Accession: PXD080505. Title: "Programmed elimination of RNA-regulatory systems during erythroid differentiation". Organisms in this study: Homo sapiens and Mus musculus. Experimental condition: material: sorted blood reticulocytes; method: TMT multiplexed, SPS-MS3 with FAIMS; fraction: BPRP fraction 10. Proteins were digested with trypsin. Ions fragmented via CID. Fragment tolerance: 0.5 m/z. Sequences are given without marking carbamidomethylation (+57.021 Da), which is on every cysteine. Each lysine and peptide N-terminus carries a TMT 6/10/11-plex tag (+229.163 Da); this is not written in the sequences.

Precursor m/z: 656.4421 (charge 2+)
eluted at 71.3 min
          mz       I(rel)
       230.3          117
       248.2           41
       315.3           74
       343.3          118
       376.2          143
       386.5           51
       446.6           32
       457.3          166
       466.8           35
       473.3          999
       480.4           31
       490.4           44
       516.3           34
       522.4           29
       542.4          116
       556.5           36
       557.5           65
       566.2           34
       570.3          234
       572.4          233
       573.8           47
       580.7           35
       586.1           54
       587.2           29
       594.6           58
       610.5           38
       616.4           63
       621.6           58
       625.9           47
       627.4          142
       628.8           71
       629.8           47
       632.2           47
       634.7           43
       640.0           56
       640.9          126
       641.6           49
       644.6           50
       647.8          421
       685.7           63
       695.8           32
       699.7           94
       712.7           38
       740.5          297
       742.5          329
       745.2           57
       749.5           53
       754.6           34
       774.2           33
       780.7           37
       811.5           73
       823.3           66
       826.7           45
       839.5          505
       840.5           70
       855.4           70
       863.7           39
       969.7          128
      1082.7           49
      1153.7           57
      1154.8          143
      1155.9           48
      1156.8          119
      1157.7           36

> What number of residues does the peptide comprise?
It contains 8 residues.

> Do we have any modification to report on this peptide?
No modifications to list.

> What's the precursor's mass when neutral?
First m/z − 1.00728, then × 2: 1310.870 Da.

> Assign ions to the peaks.
376.2 → y1
473.3 → y2
572.4 → y3
742.5 → y5
969.7 → y7
343.3 → b1
457.3 → b2
570.3 → b3
627.4 → b4
740.5 → b5
839.5 → b6
315.3 → a1
542.4 → a3
811.5 → a6
647.8 → p-H2O^2
840.5 → b6 13C

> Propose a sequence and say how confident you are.
LNLGIVPK
Confidence: 0.99

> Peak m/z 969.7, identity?
m/z 969.7 is labelled y7, which refers to the last 7 residues (NLGIVPK), charge 1+.

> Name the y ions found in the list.
y1, y2, y3, y5 and y7.

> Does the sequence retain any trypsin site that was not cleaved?
The peptide contains none.